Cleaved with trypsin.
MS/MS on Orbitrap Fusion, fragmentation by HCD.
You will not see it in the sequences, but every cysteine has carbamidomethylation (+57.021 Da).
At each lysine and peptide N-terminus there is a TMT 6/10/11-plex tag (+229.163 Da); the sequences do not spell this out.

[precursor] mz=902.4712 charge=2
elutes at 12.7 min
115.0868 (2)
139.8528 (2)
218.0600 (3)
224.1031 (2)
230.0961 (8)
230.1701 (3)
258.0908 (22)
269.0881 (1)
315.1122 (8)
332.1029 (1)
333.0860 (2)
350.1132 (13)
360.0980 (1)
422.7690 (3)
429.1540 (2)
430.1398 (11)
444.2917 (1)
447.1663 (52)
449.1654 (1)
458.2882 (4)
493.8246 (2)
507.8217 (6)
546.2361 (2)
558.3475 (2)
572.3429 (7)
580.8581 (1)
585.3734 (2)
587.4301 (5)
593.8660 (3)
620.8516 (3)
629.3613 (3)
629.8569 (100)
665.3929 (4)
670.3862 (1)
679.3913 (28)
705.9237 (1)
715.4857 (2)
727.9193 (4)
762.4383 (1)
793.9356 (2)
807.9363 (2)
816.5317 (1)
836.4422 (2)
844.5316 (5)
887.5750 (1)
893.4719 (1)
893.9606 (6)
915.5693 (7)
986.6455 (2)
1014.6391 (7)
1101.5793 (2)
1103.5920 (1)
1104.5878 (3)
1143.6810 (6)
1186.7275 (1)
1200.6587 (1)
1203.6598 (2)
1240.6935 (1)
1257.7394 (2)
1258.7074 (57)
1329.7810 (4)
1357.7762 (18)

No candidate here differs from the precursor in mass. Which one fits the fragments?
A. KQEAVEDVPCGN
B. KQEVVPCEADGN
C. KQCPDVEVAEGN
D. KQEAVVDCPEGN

Chosen: A (KQEAVEDVPCGN).

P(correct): 99%
Peak identities:
m/z 629.8569: b7++
m/z 1258.7074: b7
m/z 447.1663: y4
m/z 679.3913: b8++
m/z 258.0908: int(PC)
m/z 1357.7762: b8
m/z 350.1132: y3
m/z 430.1398: y4-NH3
m/z 315.1122: int(PCG)
m/z 230.0961: int(PC-CO)
m/z 915.5693: b4
m/z 572.3429: b6++
m/z 1014.6391: b5
m/z 893.9606: parent-NH3++
m/z 1143.6810: b6
m/z 844.5316: b3
m/z 587.4301: b1
m/z 727.9193: b9++
m/z 1329.7810: a8
m/z 218.0600: int(CG)
m/z 620.8516: b7-H2O++
m/z 230.1701: intact tag
m/z 807.9363: b10++
m/z 715.4857: b2
m/z 546.2361: y5
m/z 986.6455: a5
m/z 333.0860: y3-NH3
m/z 836.4422: b11++
m/z 429.1540: y4-H2O
m/z 887.5750: a4
m/z 670.3862: b8-H2O++
m/z 332.1029: y3-H2O
m/z 816.5317: a3
m/z 893.4719: parent-H2O++
m/z 1240.6935: b7-H2O